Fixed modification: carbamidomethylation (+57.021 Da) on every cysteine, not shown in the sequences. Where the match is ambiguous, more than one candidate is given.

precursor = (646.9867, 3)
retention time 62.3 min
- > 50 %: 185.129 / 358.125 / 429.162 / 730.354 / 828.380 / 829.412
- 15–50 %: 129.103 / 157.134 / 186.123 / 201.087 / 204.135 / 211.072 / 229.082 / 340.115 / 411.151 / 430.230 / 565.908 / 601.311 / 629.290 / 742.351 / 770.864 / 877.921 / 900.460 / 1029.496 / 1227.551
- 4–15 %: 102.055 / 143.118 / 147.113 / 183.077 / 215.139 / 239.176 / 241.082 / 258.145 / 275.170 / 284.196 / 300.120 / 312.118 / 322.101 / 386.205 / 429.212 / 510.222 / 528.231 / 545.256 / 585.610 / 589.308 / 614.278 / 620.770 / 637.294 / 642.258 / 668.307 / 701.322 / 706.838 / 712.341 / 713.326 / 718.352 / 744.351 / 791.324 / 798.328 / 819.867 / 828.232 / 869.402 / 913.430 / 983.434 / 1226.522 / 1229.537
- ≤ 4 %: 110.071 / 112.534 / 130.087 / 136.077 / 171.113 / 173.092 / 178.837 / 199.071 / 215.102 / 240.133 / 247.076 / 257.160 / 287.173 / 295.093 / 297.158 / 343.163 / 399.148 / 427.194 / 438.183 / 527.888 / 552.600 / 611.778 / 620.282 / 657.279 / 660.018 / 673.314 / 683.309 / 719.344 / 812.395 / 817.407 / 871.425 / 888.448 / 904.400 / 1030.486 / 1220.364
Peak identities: 147.11 = y1 +K, 204.14 = y2 +G, 430.23 = y4 +PE, 545.26 = y5 +D, 673.31 = y6 +Q, 744.35 = y7 +A, 1227.55 = y12, 614.28 = y12++, 706.84 = y14++ +GK, 742.35 = y15++ +A, 770.86 = y16++ +G, 828.38 = y17++ +D, 877.92 = y18++ +V, 585.61 = y18+++, 913.43 = y19++ +A, 185.13 = b2 +LA, 284.20 = b3 +V, 129.10 = y1-H2O, 130.09 = y1-NH3, 186.12 = y2-H2O, 528.23 = y5-NH3, 819.87 = y17-NH3++, 869.40 = y18-NH3++, 157.13 = a2, 257.16 = internal AGK, 343.16 = internal AVDG, 399.15 = internal DPEG, 102.06 = imm(E)
Shortlist: {"LAVDGAGKPGAEEAQDPEGK": "99%"}
Mods: none | Molecular formula: C81H131N23O32 | Calculated monoisotopic mass: 1937.9330 Da | From protein: Chromogranin-A (CHGA, P10645) | Observed mass: 1937.938 Da | Stretches of unproven order: G7-K8, P9-E13, P17-E18

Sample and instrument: The sample material stems from Homo sapiens. Spectra were acquired by HCD fragmentation.